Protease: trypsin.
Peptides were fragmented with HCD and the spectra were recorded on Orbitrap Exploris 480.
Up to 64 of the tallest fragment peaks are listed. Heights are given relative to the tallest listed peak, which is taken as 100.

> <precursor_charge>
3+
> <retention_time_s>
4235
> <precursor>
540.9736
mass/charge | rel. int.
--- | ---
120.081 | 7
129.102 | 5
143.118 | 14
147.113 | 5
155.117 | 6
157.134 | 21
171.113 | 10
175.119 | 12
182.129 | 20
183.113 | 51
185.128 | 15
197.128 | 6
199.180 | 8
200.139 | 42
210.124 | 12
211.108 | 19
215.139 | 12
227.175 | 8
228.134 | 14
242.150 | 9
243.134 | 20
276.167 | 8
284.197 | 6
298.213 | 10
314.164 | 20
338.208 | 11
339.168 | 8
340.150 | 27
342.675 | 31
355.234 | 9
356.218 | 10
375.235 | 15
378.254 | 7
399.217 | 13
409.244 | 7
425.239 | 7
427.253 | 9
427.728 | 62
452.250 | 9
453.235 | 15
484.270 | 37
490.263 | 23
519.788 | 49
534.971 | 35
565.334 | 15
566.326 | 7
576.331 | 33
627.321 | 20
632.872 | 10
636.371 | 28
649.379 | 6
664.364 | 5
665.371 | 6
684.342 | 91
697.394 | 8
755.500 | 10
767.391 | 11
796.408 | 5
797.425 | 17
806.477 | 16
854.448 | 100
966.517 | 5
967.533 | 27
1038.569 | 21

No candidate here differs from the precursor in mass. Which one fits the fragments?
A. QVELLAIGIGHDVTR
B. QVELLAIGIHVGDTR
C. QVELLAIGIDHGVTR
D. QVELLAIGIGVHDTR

(A)

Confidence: very strong
Annotation:
854.448  y8
684.342  y6
427.728  y8++
519.788  y10++
200.139  a2
484.270  y9++
534.971  prec-H2O+++
576.331  y11++
342.675  y6++
636.371  b6-H2O
340.150  b3-NH3
967.533  y9
490.263  y4
157.134  internal LA-CO
1038.569  y10
627.321  y5
314.164  y5++
243.134  internal EL
211.108  b2-NH3
797.425  y7
806.477  b8-H2O
375.235  y3
185.128  internal LA
453.235  b4-NH3
565.334  b5-H2O
143.118  internal IG-CO
228.134  b2
399.217  y7++
215.139  internal EL-CO
210.124  b2-H2O
175.119  y1
338.208  internal ELL-H2O
632.872  y12++
298.213  internal LLA
356.218  internal ELL
171.113  internal IG
242.150  internal AIG
427.253  internal ELLA
452.250  b4-H2O
355.234  internal LAIG
339.168  b3-H2O
199.180  internal LL-CO
697.394  y13++
227.175  internal LL
276.167  y2
566.326  b11++
284.197  internal IGI